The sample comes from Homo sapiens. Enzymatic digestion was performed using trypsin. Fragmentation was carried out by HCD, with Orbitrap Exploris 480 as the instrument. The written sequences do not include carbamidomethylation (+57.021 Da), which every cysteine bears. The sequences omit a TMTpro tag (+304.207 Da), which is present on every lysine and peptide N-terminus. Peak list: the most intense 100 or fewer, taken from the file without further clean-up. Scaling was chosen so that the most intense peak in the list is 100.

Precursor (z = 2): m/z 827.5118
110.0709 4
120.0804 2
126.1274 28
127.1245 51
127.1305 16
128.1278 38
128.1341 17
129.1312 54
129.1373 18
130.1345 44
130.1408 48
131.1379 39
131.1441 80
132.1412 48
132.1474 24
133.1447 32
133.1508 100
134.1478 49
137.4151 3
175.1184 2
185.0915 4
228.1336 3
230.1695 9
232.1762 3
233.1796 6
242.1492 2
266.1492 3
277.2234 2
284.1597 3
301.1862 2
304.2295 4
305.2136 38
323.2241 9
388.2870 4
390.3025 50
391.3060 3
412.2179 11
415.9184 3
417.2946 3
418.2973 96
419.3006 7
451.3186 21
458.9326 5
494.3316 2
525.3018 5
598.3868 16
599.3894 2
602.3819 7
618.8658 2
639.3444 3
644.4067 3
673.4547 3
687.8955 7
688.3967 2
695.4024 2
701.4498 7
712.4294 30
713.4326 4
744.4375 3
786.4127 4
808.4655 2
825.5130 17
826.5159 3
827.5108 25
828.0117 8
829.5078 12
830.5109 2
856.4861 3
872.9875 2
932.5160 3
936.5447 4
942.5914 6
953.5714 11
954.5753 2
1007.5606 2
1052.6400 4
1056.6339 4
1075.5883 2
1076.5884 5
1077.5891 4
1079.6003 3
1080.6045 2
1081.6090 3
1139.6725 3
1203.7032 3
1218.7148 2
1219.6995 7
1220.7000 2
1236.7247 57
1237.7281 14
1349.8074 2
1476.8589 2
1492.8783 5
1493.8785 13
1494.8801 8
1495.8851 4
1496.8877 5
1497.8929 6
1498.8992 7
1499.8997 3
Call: IPSVQINFK
Est. probability: 0.99
Other candidates: nothing close
Formula: C65[13C]14H130N14[15N]4O19
Calculated mass: 1653.0111 Da
Mass error: -1.2 ppm
Share of listed intensity explained: 88%
Cleavages seen: 8 of 8
From protein: Apolipoprotein B-100 (APOB, P04114)
Position in protein: 2626-2634
Neutral mass: 1653.009 Da
Residues the ladder does not order: none
Peak identities:
| m/z | ion |
|---|---|
| 120.0804 | immonium F |
| 126.1274 | reporter ion |
| 127.1245 | reporter ion |
| 127.1305 | reporter ion |
| 128.1278 | reporter ion |
| 128.1341 | reporter ion |
| 129.1312 | reporter ion |
| 129.1373 | reporter ion |
| 130.1345 | reporter ion |
| 130.1408 | reporter ion |
| 131.1379 | reporter ion |
| 131.1441 | reporter ion |
| 132.1412 | reporter ion |
| 132.1474 | reporter ion |
| 133.1447 | reporter ion |
| 133.1508 | reporter ion |
| 134.1478 | reporter ion |
| 185.0915 | internal PS |
| 228.1336 | internal VQ |
| 242.1492 | internal QI |
| 266.1492 | internal PSV-H2O |
| 284.1597 | internal PSV |
| 305.2136 | cleaved tag |
| 390.3025 | a1 |
| 391.3060 | a1 13C |
| 412.2179 | internal PSVQ |
| 418.2973 | b1 |
| 419.3006 | b1 13C |
| 451.3186 | y1 |
| 525.3018 | internal PSVQI |
| 598.3868 | y2 |
| 599.3894 | y2 13C |
| 602.3819 | b3 |
| 618.8658 | y8²⁺ |
| 639.3444 | internal PSVQIN |
| 673.4547 | a4 |
| 695.4024 | y3-NH3 |
| 701.4498 | b4 |
| 712.4294 | y3 |
| 713.4326 | y3 13C |
| 825.5130 | y4 |
| 826.5159 | y4 13C |
| 827.5108 | precursor²⁺ |
| 828.0117 | precursor²⁺ 13C |
| 829.5078 | b5 |
| 830.5109 | b5 13C |
| 936.5447 | y5-NH3 |
| 942.5914 | b6 |
| 953.5714 | y5 |
| 954.5753 | y5 13C |
| 1052.6400 | y6 |
| 1056.6339 | b7 |
| 1139.6725 | y7 |
| 1203.7032 | b8 |
| 1218.7148 | y8-H2O |
| 1219.6995 | y8-NH3 |
| 1220.7000 | y8-NH3 13C |
| 1236.7247 | y8 |
| 1237.7281 | y8 13C |